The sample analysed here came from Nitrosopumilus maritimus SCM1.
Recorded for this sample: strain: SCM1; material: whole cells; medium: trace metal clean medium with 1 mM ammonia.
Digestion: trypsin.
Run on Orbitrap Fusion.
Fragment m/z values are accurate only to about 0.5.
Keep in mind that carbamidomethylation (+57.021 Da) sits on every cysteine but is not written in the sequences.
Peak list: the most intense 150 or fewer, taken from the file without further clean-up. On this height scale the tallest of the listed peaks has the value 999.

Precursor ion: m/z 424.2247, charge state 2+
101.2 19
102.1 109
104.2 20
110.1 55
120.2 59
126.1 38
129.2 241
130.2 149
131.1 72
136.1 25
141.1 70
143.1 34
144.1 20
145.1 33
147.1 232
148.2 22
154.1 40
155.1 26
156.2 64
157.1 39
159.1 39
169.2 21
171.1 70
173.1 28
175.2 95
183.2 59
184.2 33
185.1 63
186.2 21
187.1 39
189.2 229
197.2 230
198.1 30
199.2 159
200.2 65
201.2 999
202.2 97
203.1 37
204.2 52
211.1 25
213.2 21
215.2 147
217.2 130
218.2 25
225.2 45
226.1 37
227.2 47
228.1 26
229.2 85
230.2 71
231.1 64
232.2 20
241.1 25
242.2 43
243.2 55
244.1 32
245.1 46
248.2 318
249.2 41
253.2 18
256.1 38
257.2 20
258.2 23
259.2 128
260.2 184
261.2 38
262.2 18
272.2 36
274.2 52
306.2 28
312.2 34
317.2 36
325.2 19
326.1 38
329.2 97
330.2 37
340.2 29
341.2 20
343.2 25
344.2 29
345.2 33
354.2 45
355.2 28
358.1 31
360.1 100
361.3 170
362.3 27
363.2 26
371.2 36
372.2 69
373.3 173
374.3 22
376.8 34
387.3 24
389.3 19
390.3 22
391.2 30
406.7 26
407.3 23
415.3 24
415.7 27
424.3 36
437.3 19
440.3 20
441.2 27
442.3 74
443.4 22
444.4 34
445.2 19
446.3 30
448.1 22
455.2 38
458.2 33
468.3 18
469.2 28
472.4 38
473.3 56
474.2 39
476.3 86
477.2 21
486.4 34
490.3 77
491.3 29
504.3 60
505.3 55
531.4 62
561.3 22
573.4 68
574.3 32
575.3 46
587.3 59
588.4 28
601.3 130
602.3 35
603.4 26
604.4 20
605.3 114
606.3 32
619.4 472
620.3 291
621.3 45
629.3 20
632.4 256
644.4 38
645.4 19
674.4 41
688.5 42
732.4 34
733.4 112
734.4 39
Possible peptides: {"DIEEITK": "98%"}
Theoretical neutral mass: 846.4335 Da; Intensity explained: 29%; Bonds covered: 6 of 6; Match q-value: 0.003; Organism: Nitrosopumilus maritimus; Order not fixed by the main ion series: none
Peak annotations:
147.1  y1
248.2  y2
361.3  y3
490.3  y4
619.4  y5
732.4  y6
229.2  b2
358.1  b3
129.2  y1-H2O
601.3  y5-H2O
211.1  b2-H2O
340.2  b3-H2O
201.2  a2
362.3  y3 13C
491.3  y4 13C